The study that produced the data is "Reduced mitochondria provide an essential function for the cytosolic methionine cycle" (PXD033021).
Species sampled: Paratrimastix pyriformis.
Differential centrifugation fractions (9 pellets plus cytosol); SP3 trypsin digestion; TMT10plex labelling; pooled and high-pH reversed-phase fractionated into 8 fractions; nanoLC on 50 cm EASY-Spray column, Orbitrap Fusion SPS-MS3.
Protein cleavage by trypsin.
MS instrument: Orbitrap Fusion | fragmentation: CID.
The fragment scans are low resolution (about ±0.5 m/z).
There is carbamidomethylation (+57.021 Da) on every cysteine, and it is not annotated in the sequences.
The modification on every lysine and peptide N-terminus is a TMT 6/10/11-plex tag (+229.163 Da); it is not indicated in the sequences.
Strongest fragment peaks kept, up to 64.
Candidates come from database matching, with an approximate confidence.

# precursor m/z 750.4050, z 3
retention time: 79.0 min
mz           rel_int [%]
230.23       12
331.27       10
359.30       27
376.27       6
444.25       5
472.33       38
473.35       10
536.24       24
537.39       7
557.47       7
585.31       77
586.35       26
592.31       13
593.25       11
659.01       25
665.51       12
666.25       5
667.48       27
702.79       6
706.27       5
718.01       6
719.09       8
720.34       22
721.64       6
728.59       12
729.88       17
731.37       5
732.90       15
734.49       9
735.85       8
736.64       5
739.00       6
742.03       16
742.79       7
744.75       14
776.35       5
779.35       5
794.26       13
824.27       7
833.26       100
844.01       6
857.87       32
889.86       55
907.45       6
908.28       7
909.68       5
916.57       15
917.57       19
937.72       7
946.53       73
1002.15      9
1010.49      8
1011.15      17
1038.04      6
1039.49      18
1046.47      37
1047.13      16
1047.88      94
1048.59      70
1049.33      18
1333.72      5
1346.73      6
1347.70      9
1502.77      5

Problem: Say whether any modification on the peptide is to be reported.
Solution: No modifications to list.

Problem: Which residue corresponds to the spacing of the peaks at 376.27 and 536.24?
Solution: Between the peaks lies a gap of 159.97, matching cysteine (C) with carbamidomethylation, for which the residue mass is 160.03.

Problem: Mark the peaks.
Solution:
mz,ion
376.27,y1
536.24,y2
665.51,y3
794.26,y4
1333.72,y9
667.48,y9++
702.79,y10++
833.26,y12++
889.86,y13++
472.33,b2
585.31,b3
916.57,b6
728.59,b11++
857.87,b13++
776.35,y4-H2O
1046.47,y6-H2O
331.27,a1
444.25,a2
557.47,a3
359.30,b1 or y1-NH3
744.75,precursor-H2O+++
473.35,b2 M+1
537.39,y2 M+1
586.35,b3 M+1

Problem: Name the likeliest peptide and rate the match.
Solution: ELIYPAPTANREECK, 99%